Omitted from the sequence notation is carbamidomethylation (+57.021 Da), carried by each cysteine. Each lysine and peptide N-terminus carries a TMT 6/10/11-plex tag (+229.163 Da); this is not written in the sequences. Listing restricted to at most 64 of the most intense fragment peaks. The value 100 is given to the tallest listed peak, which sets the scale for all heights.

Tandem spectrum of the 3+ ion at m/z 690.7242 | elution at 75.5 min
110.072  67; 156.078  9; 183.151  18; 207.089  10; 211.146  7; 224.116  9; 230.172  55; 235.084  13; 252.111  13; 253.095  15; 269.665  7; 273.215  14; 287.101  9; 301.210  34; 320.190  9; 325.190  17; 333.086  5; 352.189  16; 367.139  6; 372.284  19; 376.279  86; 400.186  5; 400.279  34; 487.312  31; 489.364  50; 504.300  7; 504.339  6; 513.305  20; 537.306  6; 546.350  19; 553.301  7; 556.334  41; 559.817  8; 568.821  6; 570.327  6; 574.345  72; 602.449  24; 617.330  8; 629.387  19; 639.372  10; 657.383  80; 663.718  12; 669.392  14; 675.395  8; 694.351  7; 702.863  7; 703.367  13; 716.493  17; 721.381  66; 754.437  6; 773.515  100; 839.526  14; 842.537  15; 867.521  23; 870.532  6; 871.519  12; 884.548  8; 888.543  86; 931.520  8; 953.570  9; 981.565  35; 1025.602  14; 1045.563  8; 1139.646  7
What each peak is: 376.279 [y1 +K], 489.364 [y2 +I], 602.449 [y3 +L], 716.493 [y4 +N], 773.515 [y5 +G], 888.543 [y6 +N[Deamidated]], 1025.602 [y7 +H], 513.305 [y7(2+)], 1139.646 [y8 +N], 570.327 [y8(2+)], 675.395 [y10(2+) +PL], 301.210 [b1 +A], 400.279 [b2 +V], 487.312 [b3 +S], 574.345 [b4 +S], 721.381 [b5 +M[Oxidation]], 931.520 [b7 +PL], 1045.563 [b8 +N], 871.519 [y6-NH3], 556.334 [b4-H2O], 657.383 [b5-CH4SO], 703.367 [b5-H2O], 754.437 [b6-CH4SO], 867.521 [b7-CH4SO], 981.565 [b8-CH4SO], 273.215 [a1], 372.284 [a2], 546.350 [a4], 669.392 [precursor-CH4SO(3+)], 183.151 [int. PL-CO], 211.146 [int. PL], 224.116 [int. NH-CO], 252.111 [int. NH], 253.095 [int. HN[Deamidated]], 287.101 [int. N[Deamidated]GN], 325.190 [int. PLN], 367.139 [int. NHN[Deamidated]], 400.186 [int. N[Deamidated]GNL], 110.072 [immonium H], 230.172 [cleaved tag]
Candidates:
* AVSSM[Oxidation]PLNHN[Deamidated]GNLIK (prob. 99%)
Mods: oxidation on M5 and deamidation on N10
Bond coverage: 13 of 14
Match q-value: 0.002
Organism: Desulfitobacterium hafniense
Precursor neutral mass: 2069.151 Da

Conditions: In terms of species, the sample is from Desulfitobacterium hafniense DCB-2. The proteins underwent trypsin digestion. MS2 spectra: HCD, acquired on Orbitrap Fusion Lumos.